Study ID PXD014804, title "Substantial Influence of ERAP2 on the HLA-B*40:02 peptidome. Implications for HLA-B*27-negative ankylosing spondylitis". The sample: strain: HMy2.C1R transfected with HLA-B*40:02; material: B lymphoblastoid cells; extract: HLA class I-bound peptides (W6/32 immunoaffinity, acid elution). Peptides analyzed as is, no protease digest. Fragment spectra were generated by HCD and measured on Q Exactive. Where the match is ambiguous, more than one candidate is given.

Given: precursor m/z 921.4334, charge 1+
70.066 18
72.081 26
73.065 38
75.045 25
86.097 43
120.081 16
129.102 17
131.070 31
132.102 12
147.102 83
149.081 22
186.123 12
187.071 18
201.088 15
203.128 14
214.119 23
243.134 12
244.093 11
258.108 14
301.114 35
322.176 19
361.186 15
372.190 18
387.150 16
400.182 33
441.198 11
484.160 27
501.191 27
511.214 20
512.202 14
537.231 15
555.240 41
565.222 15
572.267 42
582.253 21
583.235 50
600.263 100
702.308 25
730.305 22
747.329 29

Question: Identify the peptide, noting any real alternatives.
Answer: AEGENVFGV, 99%

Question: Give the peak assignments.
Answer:
  322.176 y3
  201.088 b2
  258.108 b3
  387.150 b4
  501.191 b5
  600.263 b6
  747.329 b7
  582.253 b6-H2O
  583.235 b6-NH3
  730.305 b7-NH3
  572.267 a6
  301.114 int(GEN)
  361.186 int(NVF)
  400.182 int(GENV)
  72.081 imm(V)
  120.081 imm(F)